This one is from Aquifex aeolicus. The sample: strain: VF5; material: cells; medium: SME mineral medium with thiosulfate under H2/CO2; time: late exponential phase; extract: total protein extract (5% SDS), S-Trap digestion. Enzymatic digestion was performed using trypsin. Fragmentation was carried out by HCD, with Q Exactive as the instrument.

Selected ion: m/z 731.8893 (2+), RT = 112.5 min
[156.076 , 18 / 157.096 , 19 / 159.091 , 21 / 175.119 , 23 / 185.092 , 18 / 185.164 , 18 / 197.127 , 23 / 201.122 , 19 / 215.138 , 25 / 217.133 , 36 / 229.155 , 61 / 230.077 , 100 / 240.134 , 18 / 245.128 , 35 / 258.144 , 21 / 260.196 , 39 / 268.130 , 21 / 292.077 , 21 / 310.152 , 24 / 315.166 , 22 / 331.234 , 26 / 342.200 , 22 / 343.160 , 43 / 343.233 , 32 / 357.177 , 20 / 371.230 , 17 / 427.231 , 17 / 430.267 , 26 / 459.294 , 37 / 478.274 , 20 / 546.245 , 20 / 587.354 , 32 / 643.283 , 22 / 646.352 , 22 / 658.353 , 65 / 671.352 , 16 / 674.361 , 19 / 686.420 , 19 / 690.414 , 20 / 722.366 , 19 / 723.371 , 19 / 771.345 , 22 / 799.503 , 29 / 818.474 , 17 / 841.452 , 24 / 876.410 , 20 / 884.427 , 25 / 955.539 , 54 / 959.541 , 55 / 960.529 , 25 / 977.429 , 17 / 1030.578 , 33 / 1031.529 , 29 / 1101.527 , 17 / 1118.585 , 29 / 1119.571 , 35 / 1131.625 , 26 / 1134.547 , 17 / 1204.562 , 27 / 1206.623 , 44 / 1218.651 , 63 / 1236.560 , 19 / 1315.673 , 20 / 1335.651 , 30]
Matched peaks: 260.20 -> y2, 459.29 -> y4, 587.35 -> y5, 686.42 -> y6, 799.50 -> y7, 959.54 -> y8, 1030.58 -> y9, 1131.63 -> y10, 1218.65 -> y11, 658.35 -> y12^2, 245.13 -> b2, 371.23 -> y3-NH3, 217.13 -> a2, 723.37 -> p-NH3^2, 357.18 -> int PSTA, 427.23 -> int VQAQ
Best hit: FPSTAC[Carbamidomethyl]LVQAQLK
Probability: 0.99
Not ruled out: -
PTMs: carbamidomethylation on C6 | Calculated monoisotopic mass: 1461.7650 Da | Bonds covered: 10 of 12 | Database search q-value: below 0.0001 | Observed mass: 1461.764 Da